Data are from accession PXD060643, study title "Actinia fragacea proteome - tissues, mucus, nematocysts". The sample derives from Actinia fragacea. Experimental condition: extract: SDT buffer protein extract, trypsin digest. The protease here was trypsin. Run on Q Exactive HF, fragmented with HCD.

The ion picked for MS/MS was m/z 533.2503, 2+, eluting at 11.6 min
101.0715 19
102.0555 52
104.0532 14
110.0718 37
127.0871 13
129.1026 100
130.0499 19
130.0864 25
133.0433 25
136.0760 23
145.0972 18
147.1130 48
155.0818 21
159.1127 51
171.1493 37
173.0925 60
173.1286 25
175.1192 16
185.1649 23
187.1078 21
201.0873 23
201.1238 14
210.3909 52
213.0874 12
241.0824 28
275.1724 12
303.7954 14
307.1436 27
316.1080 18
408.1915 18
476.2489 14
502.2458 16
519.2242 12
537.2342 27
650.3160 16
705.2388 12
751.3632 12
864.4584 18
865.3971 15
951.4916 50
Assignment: AENTLETC[Carbamidomethyl]K
Confidence in the match: secure, 99%
Modified residues: carbamidomethylation on C8 | Formula: C42H72N12O18S | Error: +4.9 ppm | Intensity explained: 42% | Protein match: Nesprin-1-like (LOC116308019, A0A6P8J3K3) | Stretches of unproven order: A1-E2
Fragment assignments: 102.0555 (Imm-E); 129.1026 (y1-H2O); 130.0864 (y1-NH3); 133.0433 (Imm-C(cam)); 147.1130 (y1); 173.0925 (a2); 201.0873 (b2); 307.1436 (y2); 408.1915 (y3); 519.2242 (y4-H2O); 537.2342 (y4); 650.3160 (y5); 751.3632 (y6)